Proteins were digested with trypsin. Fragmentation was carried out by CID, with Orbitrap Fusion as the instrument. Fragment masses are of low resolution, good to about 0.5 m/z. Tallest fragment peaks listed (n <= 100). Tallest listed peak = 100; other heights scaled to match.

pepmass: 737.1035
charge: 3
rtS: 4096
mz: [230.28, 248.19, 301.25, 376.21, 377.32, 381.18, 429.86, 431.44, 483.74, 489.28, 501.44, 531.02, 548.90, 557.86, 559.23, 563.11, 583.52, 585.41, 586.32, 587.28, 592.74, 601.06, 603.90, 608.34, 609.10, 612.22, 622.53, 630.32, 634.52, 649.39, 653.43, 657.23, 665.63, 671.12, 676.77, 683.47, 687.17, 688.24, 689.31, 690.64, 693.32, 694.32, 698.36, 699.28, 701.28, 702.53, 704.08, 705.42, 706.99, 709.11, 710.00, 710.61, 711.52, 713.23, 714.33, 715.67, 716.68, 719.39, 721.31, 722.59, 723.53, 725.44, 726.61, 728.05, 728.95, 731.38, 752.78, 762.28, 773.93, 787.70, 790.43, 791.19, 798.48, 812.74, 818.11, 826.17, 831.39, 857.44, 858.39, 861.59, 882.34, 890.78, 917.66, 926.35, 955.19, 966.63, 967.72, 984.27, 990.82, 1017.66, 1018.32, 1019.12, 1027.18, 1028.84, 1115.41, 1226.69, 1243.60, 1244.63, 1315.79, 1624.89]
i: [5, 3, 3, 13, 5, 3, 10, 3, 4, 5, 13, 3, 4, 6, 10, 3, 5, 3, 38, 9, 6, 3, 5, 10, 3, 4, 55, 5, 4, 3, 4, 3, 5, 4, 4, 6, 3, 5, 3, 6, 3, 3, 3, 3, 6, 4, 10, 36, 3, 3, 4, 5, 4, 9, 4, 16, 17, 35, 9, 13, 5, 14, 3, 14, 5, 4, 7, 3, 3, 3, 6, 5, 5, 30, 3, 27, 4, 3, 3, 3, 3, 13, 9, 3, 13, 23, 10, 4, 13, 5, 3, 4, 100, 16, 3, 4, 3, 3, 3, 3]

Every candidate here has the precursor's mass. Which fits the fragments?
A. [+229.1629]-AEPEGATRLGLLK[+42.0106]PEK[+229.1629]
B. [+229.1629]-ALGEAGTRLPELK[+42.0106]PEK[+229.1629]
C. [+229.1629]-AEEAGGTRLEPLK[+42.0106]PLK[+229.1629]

[+229.1629]-AEEAGGTRLEPLK[+42.0106]PLK[+229.1629] (C).

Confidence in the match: 0.99
Annotated peaks: 301.25 is b1, 376.21 is y1, 489.28 is y2, 501.44 is b8^2+, 557.86 is b9^2+, 559.23 is b3, 586.32 is y3, 587.28 is y3 iso1, 622.53 is b10^2+, 630.32 is b4, 790.43 is y12^2+, 812.74 is b13^2+, 826.17 is y13^2+, 890.78 is y14^2+, 917.66 is b15^2+, 955.19 is y15^2+, 966.63 is y6, 967.72 is y6 iso1, 1243.60 is b10